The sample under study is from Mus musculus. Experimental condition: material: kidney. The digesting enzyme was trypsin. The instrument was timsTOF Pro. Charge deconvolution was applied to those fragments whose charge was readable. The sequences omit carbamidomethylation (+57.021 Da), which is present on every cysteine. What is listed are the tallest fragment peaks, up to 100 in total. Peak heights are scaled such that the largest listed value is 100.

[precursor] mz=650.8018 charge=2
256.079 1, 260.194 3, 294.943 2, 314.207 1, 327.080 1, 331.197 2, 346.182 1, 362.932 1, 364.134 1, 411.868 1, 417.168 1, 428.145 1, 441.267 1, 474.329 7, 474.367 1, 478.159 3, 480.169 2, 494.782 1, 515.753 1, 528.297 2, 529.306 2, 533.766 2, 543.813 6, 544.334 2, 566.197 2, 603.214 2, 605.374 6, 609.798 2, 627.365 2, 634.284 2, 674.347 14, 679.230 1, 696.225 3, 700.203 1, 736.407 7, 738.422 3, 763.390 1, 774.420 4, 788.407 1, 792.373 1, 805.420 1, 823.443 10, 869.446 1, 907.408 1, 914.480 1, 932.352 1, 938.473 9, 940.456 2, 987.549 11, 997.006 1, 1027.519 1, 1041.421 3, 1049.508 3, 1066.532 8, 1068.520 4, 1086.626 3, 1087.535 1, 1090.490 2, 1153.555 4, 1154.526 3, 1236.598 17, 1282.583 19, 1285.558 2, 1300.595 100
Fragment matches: y2+ = 260.194, y3+ = 474.329, y4+ = 605.374, y5+ = 736.407, y6+ = 823.443, y7+ = 938.473, y8+ = 1066.532, y8++ = 533.766, y9+ = 1153.555, b4+ = 478.159, b6+ = 696.225, b8+ = 1041.421, y6-H2O+ = 805.420, y8-NH3+ = 1049.508, b9-CH4SO+ = 1090.490, parent+ = 1300.595
Call: M(+15.99)SQDSMMK(+86.04)LK (90%)
PTMs: oxidation on M1 and hydroxyisobutyrylation on K8
Calculated monoisotopic mass: 1299.5873 Da
Intensity explained: 55%
Species: Mus musculus
Residues whose order the peaks leave open: L9-K10